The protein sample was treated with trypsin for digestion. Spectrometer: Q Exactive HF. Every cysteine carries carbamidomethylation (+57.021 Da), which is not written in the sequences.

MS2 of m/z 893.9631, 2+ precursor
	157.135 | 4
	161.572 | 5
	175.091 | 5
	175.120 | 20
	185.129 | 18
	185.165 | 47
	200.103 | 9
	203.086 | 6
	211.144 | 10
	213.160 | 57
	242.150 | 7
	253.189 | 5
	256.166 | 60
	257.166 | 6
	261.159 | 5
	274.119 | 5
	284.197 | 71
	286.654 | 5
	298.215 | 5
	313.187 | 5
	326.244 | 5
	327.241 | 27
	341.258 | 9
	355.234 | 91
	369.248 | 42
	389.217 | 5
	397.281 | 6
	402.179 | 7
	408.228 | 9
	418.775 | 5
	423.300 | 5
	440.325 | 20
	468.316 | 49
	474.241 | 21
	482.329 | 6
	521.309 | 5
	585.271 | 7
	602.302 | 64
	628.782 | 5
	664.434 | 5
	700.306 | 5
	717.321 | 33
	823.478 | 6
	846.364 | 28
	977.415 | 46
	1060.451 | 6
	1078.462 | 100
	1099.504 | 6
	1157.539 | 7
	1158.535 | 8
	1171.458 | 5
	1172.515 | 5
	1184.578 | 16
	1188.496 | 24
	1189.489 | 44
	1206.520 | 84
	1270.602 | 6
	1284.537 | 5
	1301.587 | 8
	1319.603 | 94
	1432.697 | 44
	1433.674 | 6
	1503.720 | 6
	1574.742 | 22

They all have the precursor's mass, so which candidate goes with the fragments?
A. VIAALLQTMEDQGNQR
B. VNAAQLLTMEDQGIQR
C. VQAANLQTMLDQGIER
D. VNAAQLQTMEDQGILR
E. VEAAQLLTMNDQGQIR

Chosen: A (VIAALLQTMEDQGNQR). Matched ions (b and y): 16 for A, 1 for B, 1 for C, 1 for D and 1 for E.

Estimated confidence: 99%
Annotation:
| m/z | ion |
|---|---|
| 157.135 | int(IA-CO) |
| 175.120 | y(1)+ |
| 185.129 | int(IA) |
| 185.165 | a(2)+ |
| 213.160 | b(2)+ |
| 242.150 | int(LQ) |
| 256.166 | int(IAA) |
| 284.197 | b(3)+ |
| 298.215 | int(ALL) |
| 327.241 | a(4)+ |
| 355.234 | b(4)+ |
| 369.248 | int(IAAL) |
| 440.325 | a(5)+ |
| 468.316 | b(5)+ |
| 474.241 | y(4)+ |
| 585.271 | y(5)-NH3+ |
| 602.302 | y(5)+ |
| 700.306 | y(6)-NH3+ |
| 717.321 | y(6)+ |
| 846.364 | y(7)+ |
| 977.415 | y(8)+ |
| 1060.451 | y(9)-H2O+ |
| 1078.462 | y(9)+ |
| 1188.496 | y(10)-H2O+ |
| 1189.489 | y(10)-NH3+ |
| 1206.520 | y(10)+ |
| 1301.587 | y(11)-H2O+ |
| 1319.603 | y(11)+ |
| 1432.697 | y(12)+ |
| 1503.720 | y(13)+ |
| 1574.742 | y(14)+ |